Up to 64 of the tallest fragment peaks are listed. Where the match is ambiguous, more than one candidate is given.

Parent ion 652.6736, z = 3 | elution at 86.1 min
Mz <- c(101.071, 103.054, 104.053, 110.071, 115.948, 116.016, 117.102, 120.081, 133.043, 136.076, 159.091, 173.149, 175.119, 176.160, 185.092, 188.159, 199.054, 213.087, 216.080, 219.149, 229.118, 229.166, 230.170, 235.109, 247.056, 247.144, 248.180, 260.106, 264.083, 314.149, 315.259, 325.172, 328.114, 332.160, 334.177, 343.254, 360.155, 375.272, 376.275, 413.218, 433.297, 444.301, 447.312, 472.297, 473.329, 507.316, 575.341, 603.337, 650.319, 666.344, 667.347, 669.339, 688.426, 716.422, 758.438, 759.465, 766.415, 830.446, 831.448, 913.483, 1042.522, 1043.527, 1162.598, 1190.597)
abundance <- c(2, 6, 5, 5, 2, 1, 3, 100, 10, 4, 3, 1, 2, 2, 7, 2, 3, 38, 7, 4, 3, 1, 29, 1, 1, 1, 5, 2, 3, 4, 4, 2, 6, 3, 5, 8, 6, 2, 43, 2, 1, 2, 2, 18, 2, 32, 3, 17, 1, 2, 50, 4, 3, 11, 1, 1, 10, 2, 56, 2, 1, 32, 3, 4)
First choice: [+229.1629]-LEMLDPDFVC[+57.0215]MK[+229.1629] (0.99)
Modifications: a TMT 6/10/11-plex tag on the N-terminus, carbamidomethylation on C10 and a TMT 6/10/11-plex tag on K12 | Molecular formula: C81[13C]8H144N16[15N]2O24S3 | Theoretical neutral mass: 1954.9972 Da | Mass error: +0.9 ppm | Explained intensity: 86% | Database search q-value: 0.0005 | Species: Oreochromis niloticus | Cleavage: one end was not made by the enzyme | Order not shown by the fragments: P6-D7
Annotated peaks: 120.081 (imm. F), 831.448 (b5+), 667.347 (y3+), 376.275 (y1+), 213.087 (int. DP), 507.316 (y2+), 1043.527 (b7+), 230.170 (intact tag), 472.297 (b2+), 603.337 (b3+), 716.422 (b4+), 766.415 (y4+), 133.043 (imm. C(cam)), 343.254 (b1+), 185.092 (int. DP-CO), 360.155 (int. PDF), 328.114 (int. DPD), 104.053 (imm. M), 334.177 (y3++), 1190.597 (b8+), 219.149 (int. FV-CO), 315.259 (a1+), 688.426 (a4+), 229.118 (int. LD), 1162.598 (a8+), 575.341 (a3+), 913.483 (y5+), 444.301 (a2+), 260.106 (int. VC[+57.0215]), 650.319 (y3-NH3+), 247.144 (int. FV)

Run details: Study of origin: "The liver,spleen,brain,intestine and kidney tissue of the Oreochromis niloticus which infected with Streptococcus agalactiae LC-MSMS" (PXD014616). The biological source of the sample is Oreochromis niloticus niloticus. Sample conditions: fraction: 10. enzyme=trypsin. Mass spectrometer: Q Exactive. Fragmentation method: HCD.